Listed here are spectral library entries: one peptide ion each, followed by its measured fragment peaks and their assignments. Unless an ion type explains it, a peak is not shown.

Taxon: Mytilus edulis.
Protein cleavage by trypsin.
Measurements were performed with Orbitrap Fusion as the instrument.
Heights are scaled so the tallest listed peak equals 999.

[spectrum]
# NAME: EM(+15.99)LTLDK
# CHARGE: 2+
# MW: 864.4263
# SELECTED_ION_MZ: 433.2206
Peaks
102.056 72 <a1>
129.103 425 <y1-H2O>
130.087 307 <y1-NH3>
147.113 694 <y1>
187.145 294 <LT-CO internal>
213.088 214 <b2-CH4SO>
215.140 285 <LT internal>
244.132 110 <y2-H2O>
245.113 87 <y2-NH3>
259.076 993 <b2-H2O>
262.141 987 <y2>
330.166 107 <TLD internal>
372.160 114 <b3-H2O>
375.226 570 <y3>
473.213 107 <b4-H2O>
476.275 841 <y4>
571.348 237 <y5-H2O>
589.359 999 <y5>
Certainty: 0.99